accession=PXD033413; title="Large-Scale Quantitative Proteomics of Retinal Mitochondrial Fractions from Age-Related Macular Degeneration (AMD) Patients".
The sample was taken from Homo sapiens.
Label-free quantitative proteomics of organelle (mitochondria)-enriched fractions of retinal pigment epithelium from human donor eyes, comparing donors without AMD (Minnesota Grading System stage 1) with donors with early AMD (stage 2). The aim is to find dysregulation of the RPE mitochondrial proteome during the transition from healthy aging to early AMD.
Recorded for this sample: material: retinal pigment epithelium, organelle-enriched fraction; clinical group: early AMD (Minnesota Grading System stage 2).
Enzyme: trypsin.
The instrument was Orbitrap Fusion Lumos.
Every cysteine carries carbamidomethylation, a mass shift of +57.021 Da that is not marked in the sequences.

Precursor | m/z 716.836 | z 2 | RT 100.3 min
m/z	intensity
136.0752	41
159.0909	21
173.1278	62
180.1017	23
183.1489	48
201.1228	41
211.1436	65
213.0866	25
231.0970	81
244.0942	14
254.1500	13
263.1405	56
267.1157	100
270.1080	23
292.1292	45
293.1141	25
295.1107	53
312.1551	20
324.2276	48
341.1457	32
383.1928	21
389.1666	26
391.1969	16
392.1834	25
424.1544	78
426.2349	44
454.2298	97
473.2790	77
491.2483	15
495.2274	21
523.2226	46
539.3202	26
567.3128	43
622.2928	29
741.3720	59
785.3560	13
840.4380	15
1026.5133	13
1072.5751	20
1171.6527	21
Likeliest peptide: MYEVVYQIGTET (prob. 0.99)
Formula: C64H97N13O22S | Calculated mass: 1431.6592 Da | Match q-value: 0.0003 | Species: Homo sapiens | Order taken from the database: M1-Y2, Q7-T12
Peak identities: 136.0752 = Y immonium, 231.0970 = y2-H2O, 267.1157 = a2, 295.1107 = b2, 389.1666 = y4-H2O, 391.1969 = int VYQ, 392.1834 = int YEV, 424.1544 = b3, 491.2483 = int YEVV, 495.2274 = a4, 523.2226 = b4, 622.2928 = b5, 785.3560 = b6